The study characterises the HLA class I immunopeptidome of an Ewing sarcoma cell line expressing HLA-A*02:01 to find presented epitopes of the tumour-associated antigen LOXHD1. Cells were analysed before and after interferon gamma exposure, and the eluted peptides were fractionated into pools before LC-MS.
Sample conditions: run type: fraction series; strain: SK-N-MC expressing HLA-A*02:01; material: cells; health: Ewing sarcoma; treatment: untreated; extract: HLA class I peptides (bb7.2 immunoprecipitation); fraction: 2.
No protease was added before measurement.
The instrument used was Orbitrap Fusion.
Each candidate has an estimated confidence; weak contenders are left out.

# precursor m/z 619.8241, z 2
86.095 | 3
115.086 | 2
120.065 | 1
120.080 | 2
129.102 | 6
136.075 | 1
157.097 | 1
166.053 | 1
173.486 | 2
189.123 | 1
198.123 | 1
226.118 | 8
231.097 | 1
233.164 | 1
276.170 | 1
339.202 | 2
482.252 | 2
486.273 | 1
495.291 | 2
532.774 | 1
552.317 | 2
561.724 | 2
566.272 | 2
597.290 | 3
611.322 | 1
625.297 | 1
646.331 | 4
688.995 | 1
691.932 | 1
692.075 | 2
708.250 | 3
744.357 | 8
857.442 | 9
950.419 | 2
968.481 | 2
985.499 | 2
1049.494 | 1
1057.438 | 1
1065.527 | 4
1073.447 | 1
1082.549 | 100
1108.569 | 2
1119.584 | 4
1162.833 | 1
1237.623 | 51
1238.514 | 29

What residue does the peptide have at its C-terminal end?
That is threonine (T).

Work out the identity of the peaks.
120.07 = y1 +T, 597.29 = y5, 744.36 = y6 +F, 857.44 = y7 +I, 985.50 = y8 +Q, 1082.55 = y9 +P, 157.10 = b2 +GV, 495.29 = b5 +PQI, 1119.58 = b10, 231.10 = y2-18, 968.48 = y8-17, 1065.53 = y9-17, 532.77 = y9-18^2+, 129.10 = a2, 611.32 = parent-17^2+, 198.12 = internal PQ-28, 226.12 = internal PQ, 276.17 = internal FK, 339.20 = internal PQI, 486.27 = internal PQIF, 552.32 = internal IFKY, 86.10 = imm L/I, 120.08 = imm F, 136.08 = imm Y

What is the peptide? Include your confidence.
GVPQIFKYGET
Chance of being right: 0.99
Close rivals: none found

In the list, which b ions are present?
b2, b5 and b10.

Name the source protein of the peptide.
Zinc finger protein 24 (ZNF24, P17028), residues 222 to 232.

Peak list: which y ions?
y1, y5, y6, y7, y8 and y9.

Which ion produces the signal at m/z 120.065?
That peak, m/z 120.065, is y1: the last residue (T), charge 1+.